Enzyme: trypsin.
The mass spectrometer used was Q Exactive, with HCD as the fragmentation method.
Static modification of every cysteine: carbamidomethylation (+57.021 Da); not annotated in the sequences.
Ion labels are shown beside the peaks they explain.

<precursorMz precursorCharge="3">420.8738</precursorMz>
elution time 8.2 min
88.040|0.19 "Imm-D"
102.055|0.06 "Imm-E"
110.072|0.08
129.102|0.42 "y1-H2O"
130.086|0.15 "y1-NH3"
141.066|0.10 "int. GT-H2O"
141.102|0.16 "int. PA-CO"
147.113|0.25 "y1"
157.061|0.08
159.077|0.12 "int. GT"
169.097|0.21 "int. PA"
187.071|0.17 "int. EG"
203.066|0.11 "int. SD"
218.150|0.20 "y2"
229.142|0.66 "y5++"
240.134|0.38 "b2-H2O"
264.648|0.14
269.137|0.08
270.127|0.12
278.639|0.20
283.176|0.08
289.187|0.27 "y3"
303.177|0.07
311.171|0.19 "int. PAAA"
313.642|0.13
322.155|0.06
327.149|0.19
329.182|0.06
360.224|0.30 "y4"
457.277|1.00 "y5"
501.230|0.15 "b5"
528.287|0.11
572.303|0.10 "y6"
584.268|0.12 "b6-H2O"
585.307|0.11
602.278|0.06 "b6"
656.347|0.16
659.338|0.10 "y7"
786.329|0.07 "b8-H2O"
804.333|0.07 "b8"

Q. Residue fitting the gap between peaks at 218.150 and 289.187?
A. The gap comes to 71.037. The residue that fits is alanine (A), residue mass 71.037.

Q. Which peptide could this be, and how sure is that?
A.
1. KEEGGTSDPAAAK (prob. 99%)

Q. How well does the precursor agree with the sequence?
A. Since the calculated m/z is 420.8737, the error works out to +0.2 ppm.

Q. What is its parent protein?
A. Complexin-4 (Cplx4, Q80WM3), residues 26 to 38.